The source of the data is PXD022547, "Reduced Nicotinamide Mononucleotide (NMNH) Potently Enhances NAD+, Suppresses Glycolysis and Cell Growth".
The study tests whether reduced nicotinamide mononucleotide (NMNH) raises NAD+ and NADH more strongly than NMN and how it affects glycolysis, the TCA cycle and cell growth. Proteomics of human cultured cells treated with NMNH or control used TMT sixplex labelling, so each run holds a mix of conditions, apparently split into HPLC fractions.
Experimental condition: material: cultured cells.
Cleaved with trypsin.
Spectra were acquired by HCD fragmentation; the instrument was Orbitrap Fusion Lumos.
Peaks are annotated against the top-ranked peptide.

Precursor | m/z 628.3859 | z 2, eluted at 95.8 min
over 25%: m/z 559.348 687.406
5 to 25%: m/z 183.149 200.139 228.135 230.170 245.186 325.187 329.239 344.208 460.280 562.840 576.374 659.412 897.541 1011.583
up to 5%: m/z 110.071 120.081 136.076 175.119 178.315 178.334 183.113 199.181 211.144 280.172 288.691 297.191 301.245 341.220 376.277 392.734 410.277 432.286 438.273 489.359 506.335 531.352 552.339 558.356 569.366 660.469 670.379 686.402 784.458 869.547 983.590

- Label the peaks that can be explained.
  183.15 = int. PI-CO, 200.14 = int. VQ-CO, 211.14 = int. PI, 228.14 = int. VQ, 230.17 = intact tag, 245.19 = y2, 301.25 = a1, 325.19 = int. VQP, 329.24 = b1, 341.22 = y3-H2O, 432.29 = a2, 438.27 = int. VQPI, 460.28 = b2, 531.35 = a3, 552.34 = y5-NH3, 559.35 = b3, 569.37 = y5, 659.41 = a4, 670.38 = b4-NH3, 687.41 = b4, 784.46 = b5, 869.55 = a6, 897.54 = b6, 983.59 = a7, 1011.58 = b7

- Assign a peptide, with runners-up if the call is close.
  (+229.16)-VMVQPINLI
Match probability: 99%
Alternatives: none

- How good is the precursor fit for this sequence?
  The error is 0.0 ppm relative to the theoretical m/z of 628.3859.

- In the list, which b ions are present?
  b1, b2, b3, b4, b5, b6 and b7.